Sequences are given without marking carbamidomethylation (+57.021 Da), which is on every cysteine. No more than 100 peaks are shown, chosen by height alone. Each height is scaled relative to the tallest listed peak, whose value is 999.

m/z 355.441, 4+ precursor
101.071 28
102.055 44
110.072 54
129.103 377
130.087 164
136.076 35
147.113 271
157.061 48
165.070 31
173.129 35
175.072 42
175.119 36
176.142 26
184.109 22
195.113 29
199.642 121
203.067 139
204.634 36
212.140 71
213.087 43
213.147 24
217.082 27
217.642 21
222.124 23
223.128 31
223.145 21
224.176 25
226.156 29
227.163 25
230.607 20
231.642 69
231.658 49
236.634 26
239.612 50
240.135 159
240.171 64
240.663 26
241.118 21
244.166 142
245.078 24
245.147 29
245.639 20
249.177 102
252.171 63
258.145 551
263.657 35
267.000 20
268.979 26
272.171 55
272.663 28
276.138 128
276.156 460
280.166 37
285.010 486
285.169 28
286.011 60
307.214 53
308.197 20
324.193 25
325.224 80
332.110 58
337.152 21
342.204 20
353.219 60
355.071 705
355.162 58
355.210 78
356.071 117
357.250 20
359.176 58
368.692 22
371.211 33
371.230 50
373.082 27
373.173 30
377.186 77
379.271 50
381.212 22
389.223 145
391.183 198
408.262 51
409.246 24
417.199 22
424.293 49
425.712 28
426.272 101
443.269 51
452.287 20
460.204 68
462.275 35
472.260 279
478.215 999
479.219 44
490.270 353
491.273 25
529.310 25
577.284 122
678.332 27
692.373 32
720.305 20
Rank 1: no peptide assigned
Measured neutral mass: 1417.735 Da

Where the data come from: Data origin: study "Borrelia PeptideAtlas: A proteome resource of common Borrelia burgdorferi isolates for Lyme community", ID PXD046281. Sample origin: Borreliella burgdorferi. Experimental condition: run type: fraction series; strain: B31-5A4; extract: total proteome, high pH reversed-phase fractionation; fraction: fraction 10.